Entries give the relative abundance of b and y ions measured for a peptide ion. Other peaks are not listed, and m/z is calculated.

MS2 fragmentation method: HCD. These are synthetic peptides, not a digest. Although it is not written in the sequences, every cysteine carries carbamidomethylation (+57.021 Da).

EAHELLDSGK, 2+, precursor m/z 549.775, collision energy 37
(147.113,35) y1
(201.087,2) b2
(204.134,36) y2
(291.166,100) y3
(338.146,42) b3
(406.193,30) y4
(449.735,71) y8(2+)
(467.188,27) b4
(485.254,10) y9(2+)
(519.277,25) y5
(580.273,17) b5
(632.361,40) y6
(693.357,6) b6
(761.404,46) y7
(808.384,5) b7
(895.416,1) b8
(898.463,9) y8
(952.437,1) b9

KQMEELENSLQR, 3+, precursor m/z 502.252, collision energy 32
(175.119,27) y1
(208.634,2) y3(2+)
(257.161,6) b2
(303.178,37) y2
(323.647,3) b5(2+)
(380.189,3) b6(2+)
(388.201,10) b3
(416.262,32) y3
(503.294,52) y4
(517.244,14) b4
(617.337,100) y5
(646.286,71) b5
(746.379,38) y6
(759.371,41) b6
(859.463,3) y7
(888.413,11) b7
(1002.456,3) b8

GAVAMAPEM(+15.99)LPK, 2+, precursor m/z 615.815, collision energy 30
(129.066,3) b2
(147.113,2) y1
(228.134,56) b3
(244.166,13) y2
(299.171,32) b4
(357.250,4) y3
(365.694,12) y6(2+)
(401.212,6) y7(2+)
(430.212,9) b5
(466.733,2) y8(2+)
(501.249,6) b6
(502.251,1) y9(2+)
(504.285,7) y4
(633.328,3) y5
(730.380,100) y6
(801.417,63) y7
(932.458,44) y8
(987.464,1) b10
(1003.495,36) y9
(1102.563,2) y10

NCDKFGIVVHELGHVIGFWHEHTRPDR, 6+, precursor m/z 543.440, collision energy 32
(175.119,19) y1
(275.081,7) b2
(322.677,2) y5(2+)
(349.841,7) y8(3+)
(390.108,4) b3
(391.207,12) y6(2+)
(411.867,4) y9(3+)
(418.192,1) b7(2+)
(455.728,15) y7(2+)
(460.890,3) y10(3+)
(479.897,19) y11(3+)
(517.592,22) y12(3+)
(524.258,23) y8(2+)
(536.265,8) b14(3+)
(543.300,100) y4
(550.615,5) y13(3+)
(585.790,2) b10(2+)
(596.301,6) y14(3+)
(615.308,4) y15(3+)
(617.297,14) y9(2+)
(653.003,4) y16(3+)
(690.831,8) y10(2+)
(696.017,4) y17(3+)
(719.342,45) y11(2+)
(722.293,6) b6
(741.703,9) y18(3+)
(774.726,4) y19(3+)
(775.884,28) y12(2+)
(781.406,2) y6
(803.893,3) b14(2+)
(825.418,7) y13(2+)
(835.377,6) b7
(934.445,2) b8
(979.001,3) y16(2+)

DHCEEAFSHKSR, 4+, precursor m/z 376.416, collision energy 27
(175.119,13) y1
(253.093,37) b2
(262.151,16) y2
(264.156,38) y4(2+)
(307.672,55) y5(2+)
(381.206,100) y6(2+)
(390.246,30) y3
(413.124,27) b3
(416.725,84) y7(2+)
(481.246,15) y8(2+)
(542.166,38) b4
(614.337,19) y5
(671.209,12) b5
(1387.617,10) y11

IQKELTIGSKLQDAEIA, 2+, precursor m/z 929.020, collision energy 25
(203.139,6) y2
(242.150,21) b2
(332.182,2) y3
(370.245,5) b3
(403.219,1) y4
(499.287,15) b4
(518.246,1) y5
(612.372,15) b5
(646.304,3) y6
(670.401,4) b12(2+)
(713.419,12) b6
(727.914,13) b13(2+)
(759.388,2) y7
(763.433,16) b14(2+)
(808.449,20) y15(2+)
(826.503,21) b7
(827.954,100) b15(2+)
(872.478,3) y16(2+)
(883.525,4) b8
(884.496,100) b16(2+)
(887.483,4) y8
(970.557,4) b9
(974.515,4) y9
(1031.537,23) y10
(1098.652,4) b10
(1144.621,9) y11
(1211.736,4) b11
(1245.668,10) y12
(1339.794,5) b12
(1358.753,5) y13
(1454.821,2) b13
(1487.795,4) y14
(1525.858,2) b14
(1615.890,3) y15
(1654.901,2) b15